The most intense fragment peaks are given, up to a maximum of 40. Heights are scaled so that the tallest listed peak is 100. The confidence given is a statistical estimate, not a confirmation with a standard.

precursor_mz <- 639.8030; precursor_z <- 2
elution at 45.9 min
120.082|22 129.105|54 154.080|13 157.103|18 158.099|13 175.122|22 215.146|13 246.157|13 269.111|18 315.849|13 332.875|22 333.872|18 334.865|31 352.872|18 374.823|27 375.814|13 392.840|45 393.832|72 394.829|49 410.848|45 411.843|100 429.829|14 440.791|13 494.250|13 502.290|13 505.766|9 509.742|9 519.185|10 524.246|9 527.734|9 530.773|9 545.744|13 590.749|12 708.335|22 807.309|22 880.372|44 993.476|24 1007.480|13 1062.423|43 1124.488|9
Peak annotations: [(175.122, "y(1)"), (246.157, "y(2)"), (708.335, "y(6)"), (880.372, "y(8)"), (993.476, "y(9)"), (120.082, "imm. F")]
Top hit: GVEIGDGFEEAR (0.90)
Mods: none
Precursor mass error: +2.1 ppm
Bonds covered: 5 of 11
Protein's organism: Corynebacterium glutamicum
Observed mass: 1277.591 Da
Order taken from the database: G1-E3, G5-D6, G7-E10

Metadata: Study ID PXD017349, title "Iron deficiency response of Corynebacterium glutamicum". Sample source (organism): Corynebacterium glutamicum ATCC 13032. The study examines how the soil bacterium Corynebacterium glutamicum adjusts its proteome to iron limitation during growth in glucose minimal medium. Wild-type cells were grown with regular (36 µM) or low (1 µM) iron in biological triplicates, with technical replicates, and harvested in late exponential phase. They were analysed by shotgun nanoLC-MS/MS and SWATH-MS quantification. Recorded for this sample: strain: ATCC 13032; genotype: wild type; material: cells; medium: glucose minimal medium; time: late exponential phase; treatment: regular iron; dose: 36 µM iron. Digestion of the proteins employed trypsin. The data come from TripleTOF 6600.